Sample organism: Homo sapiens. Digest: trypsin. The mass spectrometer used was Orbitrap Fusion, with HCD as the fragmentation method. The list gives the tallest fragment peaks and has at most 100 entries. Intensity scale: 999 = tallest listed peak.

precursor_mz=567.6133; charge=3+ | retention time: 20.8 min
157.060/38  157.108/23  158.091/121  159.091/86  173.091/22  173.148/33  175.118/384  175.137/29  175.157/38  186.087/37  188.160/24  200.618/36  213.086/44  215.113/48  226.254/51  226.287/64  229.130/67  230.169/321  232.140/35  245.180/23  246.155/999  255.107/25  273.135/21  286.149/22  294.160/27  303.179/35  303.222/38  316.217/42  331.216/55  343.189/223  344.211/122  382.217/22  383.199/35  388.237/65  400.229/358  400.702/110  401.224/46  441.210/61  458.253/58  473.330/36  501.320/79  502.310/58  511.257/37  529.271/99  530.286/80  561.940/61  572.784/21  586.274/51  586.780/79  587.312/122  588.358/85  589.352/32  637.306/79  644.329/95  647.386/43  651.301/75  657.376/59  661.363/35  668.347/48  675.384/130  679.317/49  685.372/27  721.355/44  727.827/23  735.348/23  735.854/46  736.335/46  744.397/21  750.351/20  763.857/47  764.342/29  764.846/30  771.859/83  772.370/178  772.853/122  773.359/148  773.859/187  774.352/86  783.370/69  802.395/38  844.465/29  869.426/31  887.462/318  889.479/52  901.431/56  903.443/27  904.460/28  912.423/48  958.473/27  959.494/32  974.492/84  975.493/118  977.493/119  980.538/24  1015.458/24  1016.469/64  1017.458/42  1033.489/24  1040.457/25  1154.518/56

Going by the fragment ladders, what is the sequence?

The precursor sits at m/z 567.6133 with charge 3+, so the neutral mass is 1699.818 Da.

Reading from the C-terminal end, the y series starts at water plus a proton (19.018):
y1 175.118: +156.100 = R
y2 232.140: +57.022 = G
y3 303.179: +71.039 = A
y4 400.229: +97.050 = P
y5 529.271: +129.042 = E
y6 685.372: +156.101 = R
Gap between the last y ion and the whole peptide (MH+): 1015.45 = residues left unassigned

From a start of one proton (1.007), the b ions read from the N-terminal end:
b1 344.211: +343.204 = N with the terminal +229.16
b2 530.286: +186.075 = W
b3 587.312: +57.026 = G
b4 644.329: +57.017 = G
b6 901.431: +257.102 = a gap that fits A + W, or C(+57.02) + P, or E + Q (order open)
b7 1016.469: +115.038 = D

That gives (tmt)-NWGG{257.102}DREPAGR; these steps do not settle the rest.

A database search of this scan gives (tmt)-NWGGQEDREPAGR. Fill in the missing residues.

The gap of 257.102 is QE, calculated 257.101.
The peptide's calculated mass is 1699.823 Da.

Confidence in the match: 99%
Ion assignments:
175.118 y1+
232.140 y2+
303.179 y3+
400.229 y4+
200.618 y4++
529.271 y5+
685.372 y6+
343.189 y6++
400.702 y7++
586.274 y11++
679.317 y12++
344.211 b1+
530.286 b2+
587.312 b3+
644.329 b4+
901.431 b6+
1016.469 b7+
586.780 b8++
651.301 b9++
735.348 b11++
763.857 b12++
157.108 y1-H2O+
158.091 y1-NH3+
215.113 y2-NH3+
286.149 y3-NH3+
382.217 y4-H2O+
383.199 y4-NH3+
511.257 y5-H2O+
668.347 y6-NH3+
783.370 y7-NH3+
912.423 y8-NH3+
1154.518 y11-NH3+
316.217 a1+
561.940 precursor-NH3+++
159.091 imm(W)
230.169 whole tag